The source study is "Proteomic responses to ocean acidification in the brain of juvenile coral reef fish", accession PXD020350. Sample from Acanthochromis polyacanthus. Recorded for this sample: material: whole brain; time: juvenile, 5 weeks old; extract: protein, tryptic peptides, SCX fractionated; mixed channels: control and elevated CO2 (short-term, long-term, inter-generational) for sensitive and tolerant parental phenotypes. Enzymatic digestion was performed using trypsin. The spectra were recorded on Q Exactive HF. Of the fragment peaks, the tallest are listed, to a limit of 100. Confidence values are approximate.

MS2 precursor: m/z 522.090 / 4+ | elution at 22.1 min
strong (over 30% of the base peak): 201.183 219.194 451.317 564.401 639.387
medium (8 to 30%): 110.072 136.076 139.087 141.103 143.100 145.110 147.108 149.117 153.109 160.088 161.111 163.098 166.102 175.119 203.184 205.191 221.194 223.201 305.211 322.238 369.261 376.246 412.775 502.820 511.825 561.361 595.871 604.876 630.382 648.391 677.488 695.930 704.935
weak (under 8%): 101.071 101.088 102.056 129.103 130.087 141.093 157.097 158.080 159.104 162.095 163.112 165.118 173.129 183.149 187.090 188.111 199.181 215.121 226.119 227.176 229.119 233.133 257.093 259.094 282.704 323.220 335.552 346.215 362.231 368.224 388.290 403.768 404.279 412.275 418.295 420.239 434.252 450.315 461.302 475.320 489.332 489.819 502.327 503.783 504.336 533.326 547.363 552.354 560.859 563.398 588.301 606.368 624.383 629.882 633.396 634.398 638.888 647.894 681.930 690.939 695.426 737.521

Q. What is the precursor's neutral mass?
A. With 1.00728 as the proton mass, (m/z − 1.00728) × 4 = 2084.331 Da.

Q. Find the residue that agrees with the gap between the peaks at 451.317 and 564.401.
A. A residue mass of 113.084, that of leucine or isoleucine (L/I), matches the observed gap of 113.084.

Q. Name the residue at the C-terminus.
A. Lysine (K)

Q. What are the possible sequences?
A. [+304.2054]-K[+304.2054]SPTVSSLILK[+304.2054] (confidence 0.99)

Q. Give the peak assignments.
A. y1 451.317, y2 564.401, b7-18^2 639.387, b7^2 648.391, cleaved tag 305.211, b4^2 511.825, b8-18^2 695.930, b4-18^2 502.820, b5^2 561.361, b2^2 412.775, b6-18^2 595.871, b6^2 604.876, b8^2 704.935, b1^2 369.261, y3 677.488, y2^2 282.704, b3^2 461.302, b2-18^2 403.768, b5-18^2 552.354

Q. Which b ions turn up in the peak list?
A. b1, b2, b3, b4, b5, b6, b7 and b8.